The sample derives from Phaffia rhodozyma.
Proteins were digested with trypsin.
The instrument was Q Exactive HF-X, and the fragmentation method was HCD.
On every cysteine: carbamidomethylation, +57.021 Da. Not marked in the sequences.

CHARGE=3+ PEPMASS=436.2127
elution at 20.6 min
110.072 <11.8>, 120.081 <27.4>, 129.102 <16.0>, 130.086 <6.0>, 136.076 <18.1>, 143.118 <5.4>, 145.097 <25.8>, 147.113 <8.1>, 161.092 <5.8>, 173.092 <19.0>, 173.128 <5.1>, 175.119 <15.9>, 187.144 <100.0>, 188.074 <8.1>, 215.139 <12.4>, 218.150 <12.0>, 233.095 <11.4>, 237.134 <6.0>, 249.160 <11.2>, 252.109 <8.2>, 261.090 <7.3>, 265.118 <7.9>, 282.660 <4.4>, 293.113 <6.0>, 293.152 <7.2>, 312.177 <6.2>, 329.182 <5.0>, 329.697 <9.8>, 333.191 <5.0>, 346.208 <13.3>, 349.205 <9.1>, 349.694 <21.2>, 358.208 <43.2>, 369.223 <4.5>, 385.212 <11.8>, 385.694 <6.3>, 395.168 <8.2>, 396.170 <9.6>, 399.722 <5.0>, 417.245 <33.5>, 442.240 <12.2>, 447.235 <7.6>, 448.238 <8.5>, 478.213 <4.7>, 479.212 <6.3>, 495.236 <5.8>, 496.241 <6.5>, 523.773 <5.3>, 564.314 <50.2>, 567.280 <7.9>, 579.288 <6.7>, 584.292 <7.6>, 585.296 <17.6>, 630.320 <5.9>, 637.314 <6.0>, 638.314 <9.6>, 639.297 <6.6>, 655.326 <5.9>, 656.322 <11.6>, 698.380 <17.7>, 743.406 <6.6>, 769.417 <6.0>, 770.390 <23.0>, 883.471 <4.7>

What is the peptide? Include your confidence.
{"MEYLSEK(+114.04)HR": 0.99}

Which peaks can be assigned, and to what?
imm. H at 110.072; imm. Y at 136.076; y1 at 175.119; a2 at 233.095; b2 at 261.090; y2 at 312.177; y5++ at 385.694; y6++ at 442.240; y7++ at 523.773; y8-H2O++ at 579.288; y5 at 770.390; y6 at 883.471

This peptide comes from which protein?
COX assembly mitochondrial protein (A0A0F7SSC7), residues 97 to 105.